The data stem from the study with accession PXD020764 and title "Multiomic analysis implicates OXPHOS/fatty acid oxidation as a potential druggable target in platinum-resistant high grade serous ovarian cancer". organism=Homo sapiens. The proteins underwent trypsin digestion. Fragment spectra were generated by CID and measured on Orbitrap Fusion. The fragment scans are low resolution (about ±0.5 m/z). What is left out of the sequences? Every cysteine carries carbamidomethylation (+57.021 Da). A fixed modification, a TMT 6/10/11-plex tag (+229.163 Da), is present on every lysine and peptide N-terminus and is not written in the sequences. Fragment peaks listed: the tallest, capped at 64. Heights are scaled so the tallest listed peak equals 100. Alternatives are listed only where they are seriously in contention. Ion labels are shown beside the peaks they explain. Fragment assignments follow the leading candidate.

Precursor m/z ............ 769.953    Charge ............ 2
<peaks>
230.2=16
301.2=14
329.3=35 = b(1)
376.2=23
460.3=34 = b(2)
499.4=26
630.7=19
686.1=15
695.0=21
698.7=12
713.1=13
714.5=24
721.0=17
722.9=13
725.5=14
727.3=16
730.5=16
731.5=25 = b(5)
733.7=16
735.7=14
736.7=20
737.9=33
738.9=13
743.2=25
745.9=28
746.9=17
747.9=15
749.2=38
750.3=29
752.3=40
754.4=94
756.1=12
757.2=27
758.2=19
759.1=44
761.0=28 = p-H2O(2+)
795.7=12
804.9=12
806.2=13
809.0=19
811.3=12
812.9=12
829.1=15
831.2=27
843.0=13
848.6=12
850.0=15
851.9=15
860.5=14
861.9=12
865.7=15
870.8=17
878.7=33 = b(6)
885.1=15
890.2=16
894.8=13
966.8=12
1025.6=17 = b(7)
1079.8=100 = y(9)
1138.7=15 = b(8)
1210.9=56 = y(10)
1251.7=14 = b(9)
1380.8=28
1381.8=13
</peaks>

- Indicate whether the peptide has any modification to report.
  No, none.

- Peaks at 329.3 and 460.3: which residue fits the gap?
  The two peaks differ by 131.0; this matches methionine (M), residue mass 131.0.

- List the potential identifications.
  {"VMPSSFFLLLR": "99%"}

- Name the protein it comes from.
  TIP41-like protein (TIPRL, O75663), residues 174 to 184.